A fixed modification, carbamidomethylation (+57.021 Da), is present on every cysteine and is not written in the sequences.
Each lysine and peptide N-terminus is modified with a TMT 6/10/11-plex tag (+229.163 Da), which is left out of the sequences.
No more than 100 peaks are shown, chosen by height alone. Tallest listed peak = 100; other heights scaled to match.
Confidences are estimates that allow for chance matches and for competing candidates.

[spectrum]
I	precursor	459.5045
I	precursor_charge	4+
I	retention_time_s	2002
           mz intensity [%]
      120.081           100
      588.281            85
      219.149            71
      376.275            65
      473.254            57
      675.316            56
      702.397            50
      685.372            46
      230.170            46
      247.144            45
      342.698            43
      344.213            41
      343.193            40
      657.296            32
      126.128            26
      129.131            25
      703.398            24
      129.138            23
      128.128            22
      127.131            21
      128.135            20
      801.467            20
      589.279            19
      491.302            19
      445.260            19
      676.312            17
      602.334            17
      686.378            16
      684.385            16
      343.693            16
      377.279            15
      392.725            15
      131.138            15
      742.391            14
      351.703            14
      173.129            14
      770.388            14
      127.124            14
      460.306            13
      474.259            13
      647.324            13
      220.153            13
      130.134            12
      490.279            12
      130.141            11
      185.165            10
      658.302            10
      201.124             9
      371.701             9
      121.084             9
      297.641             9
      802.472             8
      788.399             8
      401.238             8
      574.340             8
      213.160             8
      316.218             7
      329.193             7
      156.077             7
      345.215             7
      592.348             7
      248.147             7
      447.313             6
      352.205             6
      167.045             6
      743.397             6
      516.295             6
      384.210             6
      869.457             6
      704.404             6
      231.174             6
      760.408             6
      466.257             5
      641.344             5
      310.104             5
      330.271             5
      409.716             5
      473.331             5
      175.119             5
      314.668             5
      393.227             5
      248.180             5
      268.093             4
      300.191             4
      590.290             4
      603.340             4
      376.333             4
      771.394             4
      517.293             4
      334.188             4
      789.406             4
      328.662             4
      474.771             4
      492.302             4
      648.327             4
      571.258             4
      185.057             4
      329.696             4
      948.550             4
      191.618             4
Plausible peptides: {"NEDSLVFVQT[Dehydrated]DK": "80%"}
Precursor neutral mass: 1833.989 Da
Ions assigned: 120.081 [immonium F] | 588.281 [b3+] | 219.149 [int VF-CO] | 376.275 [y1+] | 473.254 [b2+] | 675.316 [b4+] | 702.397 [y4+] | 685.372 [y4-NH3+] | 230.170 [whole tag] | 247.144 [int VF] | 342.698 [y4-H2O++] | 344.213 [b1+] | 343.193 [y4-NH3++] | 657.296 [b4-H2O+] | 126.128 [tag reporter] | 129.131 [tag reporter] | 703.398 [y4+ M+1] | 129.138 [tag reporter] | 128.128 [tag reporter] | 127.131 [tag reporter] | 128.135 [tag reporter] | 801.467 [y5+] | 589.279 [b3+ M+1] | 491.302 [y2+] | 445.260 [a2+] | 686.378 [y4-NH3+ M+1] | 684.385 [y4-H2O+] | 343.693 [y4-NH3++ M+1] | 377.279 [y1+ M+1] | 392.725 [y5-NH3++] | 131.138 [tag reporter] | 351.703 [y4++] | 173.129 [int SL-CO] | 770.388 [b5-H2O+] | 127.124 [tag reporter] | 474.259 [b2+ M+1] | 647.324 [a4+] | 220.153 [int VF-CO M+1] | 130.134 [tag reporter] | 130.141 [tag reporter] | 185.165 [int LV-CO] | 658.302 [b4-H2O+ M+1] | 201.124 [int SL] | 121.084 [immonium F M+1] | 802.472 [y5+ M+1] | 788.399 [b5+] | 401.238 [y5++] | 574.340 [y3+] | 213.160 [int LV] | 316.218 [a1+] | 345.215 [b1+ M+1] | 248.147 [int VF M+1] | 352.205 [y4++ M+1] | 869.457 [b6-H2O+] | 704.404 [y4+ M+2] | 231.174 [whole tag M+1] | 760.408 [a5+] | 466.257 [y6-NH3++] | 393.227 [y5-NH3++ M+1] | 300.191 [int SLV] | 771.394 [b5-H2O+ M+1] | 789.406 [b5+ M+1] | 474.771 [y6++] | 492.302 [y2+ M+1] | 648.327 [a4+ M+1] | 571.258 [b3-NH3+]

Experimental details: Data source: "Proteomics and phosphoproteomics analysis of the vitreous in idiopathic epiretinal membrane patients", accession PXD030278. Sample species: Homo sapiens. The sample: material: vitreous humor. Digest: trypsin. Peptides were fragmented with HCD and the spectra were recorded on Orbitrap Exploris 480.